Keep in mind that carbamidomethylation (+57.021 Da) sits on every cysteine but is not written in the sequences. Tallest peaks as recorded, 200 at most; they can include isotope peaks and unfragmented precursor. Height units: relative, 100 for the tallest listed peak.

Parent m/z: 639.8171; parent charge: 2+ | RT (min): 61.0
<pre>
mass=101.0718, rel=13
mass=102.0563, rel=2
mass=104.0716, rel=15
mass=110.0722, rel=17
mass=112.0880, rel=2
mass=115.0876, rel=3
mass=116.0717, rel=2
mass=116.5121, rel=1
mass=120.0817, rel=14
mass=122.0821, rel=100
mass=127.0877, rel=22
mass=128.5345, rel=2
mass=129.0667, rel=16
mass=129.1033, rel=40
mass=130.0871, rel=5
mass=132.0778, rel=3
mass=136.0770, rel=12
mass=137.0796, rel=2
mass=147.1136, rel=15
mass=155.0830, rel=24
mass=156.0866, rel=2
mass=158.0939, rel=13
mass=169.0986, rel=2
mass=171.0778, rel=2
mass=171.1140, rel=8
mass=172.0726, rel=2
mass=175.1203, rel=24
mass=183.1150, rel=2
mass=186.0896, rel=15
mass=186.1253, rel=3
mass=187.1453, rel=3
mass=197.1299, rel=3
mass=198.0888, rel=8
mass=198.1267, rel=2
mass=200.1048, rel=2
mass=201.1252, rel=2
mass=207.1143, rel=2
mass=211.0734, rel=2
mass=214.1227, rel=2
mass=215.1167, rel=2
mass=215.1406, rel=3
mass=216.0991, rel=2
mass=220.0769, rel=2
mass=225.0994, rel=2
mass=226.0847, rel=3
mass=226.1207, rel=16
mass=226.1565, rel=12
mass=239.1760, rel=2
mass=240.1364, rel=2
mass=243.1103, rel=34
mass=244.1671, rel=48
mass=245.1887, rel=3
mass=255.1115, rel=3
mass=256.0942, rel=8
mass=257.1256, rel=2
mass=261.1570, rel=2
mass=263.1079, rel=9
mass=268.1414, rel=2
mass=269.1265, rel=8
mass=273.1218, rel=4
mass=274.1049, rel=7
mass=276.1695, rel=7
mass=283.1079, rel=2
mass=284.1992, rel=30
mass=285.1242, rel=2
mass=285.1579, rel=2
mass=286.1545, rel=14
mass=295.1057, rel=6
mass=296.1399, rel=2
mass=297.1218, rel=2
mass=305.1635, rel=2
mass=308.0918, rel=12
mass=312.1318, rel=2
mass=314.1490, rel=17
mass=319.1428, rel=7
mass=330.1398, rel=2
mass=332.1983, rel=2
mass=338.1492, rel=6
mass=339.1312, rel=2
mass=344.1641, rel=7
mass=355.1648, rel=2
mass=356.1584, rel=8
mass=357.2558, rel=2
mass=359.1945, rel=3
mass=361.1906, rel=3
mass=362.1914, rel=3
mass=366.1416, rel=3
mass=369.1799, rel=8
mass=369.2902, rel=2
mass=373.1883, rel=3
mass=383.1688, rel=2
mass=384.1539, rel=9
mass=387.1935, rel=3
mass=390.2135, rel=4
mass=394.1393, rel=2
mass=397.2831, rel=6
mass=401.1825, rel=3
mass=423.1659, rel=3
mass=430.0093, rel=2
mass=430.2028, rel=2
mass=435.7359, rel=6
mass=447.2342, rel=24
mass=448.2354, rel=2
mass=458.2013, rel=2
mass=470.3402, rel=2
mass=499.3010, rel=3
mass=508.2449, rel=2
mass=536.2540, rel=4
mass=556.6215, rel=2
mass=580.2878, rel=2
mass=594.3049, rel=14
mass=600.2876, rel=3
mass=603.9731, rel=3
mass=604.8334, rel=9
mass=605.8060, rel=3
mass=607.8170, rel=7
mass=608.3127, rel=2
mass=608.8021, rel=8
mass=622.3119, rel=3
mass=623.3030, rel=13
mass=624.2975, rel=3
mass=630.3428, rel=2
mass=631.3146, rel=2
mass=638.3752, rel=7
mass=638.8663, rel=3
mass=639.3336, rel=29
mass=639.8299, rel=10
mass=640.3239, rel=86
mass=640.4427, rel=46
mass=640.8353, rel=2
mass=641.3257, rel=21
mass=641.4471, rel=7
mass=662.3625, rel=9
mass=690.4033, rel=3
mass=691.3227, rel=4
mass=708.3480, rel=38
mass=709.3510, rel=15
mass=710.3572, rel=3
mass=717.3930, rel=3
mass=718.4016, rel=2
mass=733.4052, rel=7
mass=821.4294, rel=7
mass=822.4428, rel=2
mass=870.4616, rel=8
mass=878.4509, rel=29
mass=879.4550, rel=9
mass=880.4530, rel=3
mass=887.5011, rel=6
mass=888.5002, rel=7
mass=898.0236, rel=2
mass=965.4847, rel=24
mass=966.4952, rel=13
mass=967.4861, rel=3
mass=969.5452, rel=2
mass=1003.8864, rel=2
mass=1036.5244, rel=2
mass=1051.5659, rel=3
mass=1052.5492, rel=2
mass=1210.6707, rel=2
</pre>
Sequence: GANASGINFGNTR
Confidence in the match: secure
Modifications: none
Chemical formula: C52H83N19O19
Error: +6.6 ppm
Intensity explained: 31%
Backbone bonds with an ion: 11 of 12
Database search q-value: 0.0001
Order not fixed by the main ion series: G1-A2
Fragment matches: 708.3480 y6, 243.1103 b3, 878.4509 y8, 447.2342 y4, 175.1203 y1, 965.4847 y9, 314.1490 b4, 129.0667 b2, 709.3510 y6 M+1, 120.0817 imm. F, 286.1545 a4, 594.3049 y5, 101.0718 a2, 158.0939 y1-17, 966.4952 y9 M+1, 879.4550 y8 M+1, 384.1539 b5-17, 198.0888 int(ASG-18), 276.1695 y2, 821.4294 y7, 319.1428 int(NFG), 691.3227 y6-17, 273.1218 int(NAS), 390.2135 y3, 401.1825 b5, 373.1883 y3-17, 255.1115 int(NAS-18), 710.3572 y6 M+2, 226.0847 b3-17, 880.4530 y8 M+2, 383.1688 b5-18, 1036.5244 y10, 216.0991 int(ASG), 225.0994 b3-18, 112.0880 imm. R-17, 296.1399 b4-18, 448.2354 y4 M+1, 458.2013 b6, 297.1218 b4-17, 430.2028 y4-17, 285.1579 int(GIN), 257.1256 int(ANA), 215.1167 a3

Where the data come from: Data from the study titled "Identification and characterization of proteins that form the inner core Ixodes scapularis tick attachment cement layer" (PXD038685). The study's record names Ixodes scapularis and Oryctolagus cuniculus. Sample details: extract: urea protein extract, trypsin digest. Protease: trypsin. Instrument: Q Exactive HF.